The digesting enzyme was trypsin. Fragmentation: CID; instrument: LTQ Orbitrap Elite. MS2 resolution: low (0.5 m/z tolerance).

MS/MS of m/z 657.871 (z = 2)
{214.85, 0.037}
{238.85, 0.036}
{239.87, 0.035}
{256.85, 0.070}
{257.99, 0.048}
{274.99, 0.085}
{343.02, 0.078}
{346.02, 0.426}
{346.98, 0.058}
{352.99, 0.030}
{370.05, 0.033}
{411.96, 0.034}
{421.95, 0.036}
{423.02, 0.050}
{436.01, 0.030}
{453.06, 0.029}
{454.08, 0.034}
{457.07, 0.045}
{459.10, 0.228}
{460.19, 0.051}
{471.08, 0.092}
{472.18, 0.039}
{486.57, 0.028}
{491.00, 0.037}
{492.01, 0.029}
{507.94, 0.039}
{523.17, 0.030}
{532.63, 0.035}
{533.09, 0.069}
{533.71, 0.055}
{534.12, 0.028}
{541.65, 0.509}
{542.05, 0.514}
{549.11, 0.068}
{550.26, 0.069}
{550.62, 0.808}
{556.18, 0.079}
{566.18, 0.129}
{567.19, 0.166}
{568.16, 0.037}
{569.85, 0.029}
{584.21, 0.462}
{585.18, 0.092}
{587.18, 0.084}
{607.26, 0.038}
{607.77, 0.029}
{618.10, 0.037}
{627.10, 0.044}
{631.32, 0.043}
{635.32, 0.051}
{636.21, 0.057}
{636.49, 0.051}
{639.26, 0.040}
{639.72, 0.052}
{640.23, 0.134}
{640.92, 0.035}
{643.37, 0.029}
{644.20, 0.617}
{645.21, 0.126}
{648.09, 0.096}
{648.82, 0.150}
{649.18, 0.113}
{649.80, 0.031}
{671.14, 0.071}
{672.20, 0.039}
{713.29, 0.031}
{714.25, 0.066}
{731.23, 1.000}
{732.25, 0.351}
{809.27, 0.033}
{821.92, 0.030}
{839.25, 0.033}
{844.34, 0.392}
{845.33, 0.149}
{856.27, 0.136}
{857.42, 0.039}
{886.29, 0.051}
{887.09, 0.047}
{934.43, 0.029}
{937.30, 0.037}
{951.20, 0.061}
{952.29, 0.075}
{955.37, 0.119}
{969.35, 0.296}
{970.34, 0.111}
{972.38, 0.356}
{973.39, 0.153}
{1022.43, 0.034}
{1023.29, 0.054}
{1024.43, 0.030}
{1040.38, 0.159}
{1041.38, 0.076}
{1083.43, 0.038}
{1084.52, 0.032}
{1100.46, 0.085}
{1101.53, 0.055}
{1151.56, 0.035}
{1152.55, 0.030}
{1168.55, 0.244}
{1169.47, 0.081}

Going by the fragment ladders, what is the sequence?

The precursor sits at m/z 657.871 with charge 2+, so the neutral mass is 1313.727 Da.

y-ion ladder, read starting at the C-terminus, from H2O plus a proton (19.018):
y2 274.99: +255.97 = a gap consistent with K/Q + K/Q
y3 346.02: +71.03 = A
y4 459.10: +113.08 = L/I
y5 587.18: +128.08 = K/Q
y6 644.20: +57.02 = G
y7 731.23: +87.03 = S
y8 844.34: +113.11 = L/I
y9 972.38: +128.04 = K/Q
y10 1100.46: +128.08 = K/Q
Step from the last y ion to MH+: 214.27 = a gap consistent with D + V, or L/I + T

b ions: N-terminus first, starting mass one proton (1.007):
b? 343.02: +342.01 = a gap consistent with R + W
b? 471.08: +128.06 = K/Q
b? 584.21: +113.13 = L/I
b? 671.14: +86.93 = S
b? 856.27: +185.13 = a gap consistent with A + N, or G + K/Q
b? 969.35: +113.08 = L/I
b? 1040.38: +71.03 = A
b? 1168.55: +128.17 = K/Q
Gap from the last b ion to MH+ - H2O: 128.17 = K/Q

That gives {214.27}(K/Q)(K/Q)LSG(K/Q)LA(K/Q)(K/Q); these steps do not settle the rest. Any L could be I.

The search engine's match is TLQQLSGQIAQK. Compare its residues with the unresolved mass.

- TL: calculated 214.132, observed 214.27
Calculated mass 1313.730 Da; observed 1313.727 Da.

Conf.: almost certain, 99%
Annotated peaks:
| m/z | ion |
|---|---|
| 274.99 | y2 |
| 343.02 | b3 |
| 346.02 | y3 |
| 453.06 | b4-18 |
| 454.08 | b4-17 |
| 459.10 | y4 |
| 460.19 | y4 iso1 |
| 471.08 | b4 |
| 472.18 | b4 iso1 |
| 541.65 | y10-18^2 |
| 550.62 | y10^2 |
| 556.18 | a5 |
| 566.18 | b5-18 |
| 567.19 | b5-17 |
| 568.16 | b5-17 iso1 |
| 584.21 | b5 |
| 585.18 | b5 iso1 |
| 587.18 | y5 |
| 644.20 | y6 |
| 645.21 | y6 iso1 |
| 648.82 | precursor-18^2 |
| 671.14 | b6 |
| 672.20 | b6 iso1 |
| 713.29 | y7-18 |
| 714.25 | y7-17 |
| 731.23 | y7 |
| 732.25 | y7 iso1 |
| 839.25 | b8-17 |
| 844.34 | y8 |
| 845.33 | y8 iso1 |
| 856.27 | b8 |
| 857.42 | b8 iso1 |
| 952.29 | b9-17 |
| 955.37 | y9-17 |
| 969.35 | b9 |
| 970.34 | b9 iso1 |
| 972.38 | y9 |
| 973.39 | y9 iso1 |
| 1022.43 | b10-18 |
| 1023.29 | b10-17 |
| 1024.43 | b10-17 iso1 |
| 1040.38 | b10 |
| 1041.38 | b10 iso1 |
| 1083.43 | y10-17 |
| 1084.52 | y10-17 iso1 |
| 1100.46 | y10 |
| 1101.53 | y10 iso1 |
| 1168.55 | b11 |
| 1169.47 | b11 iso1 |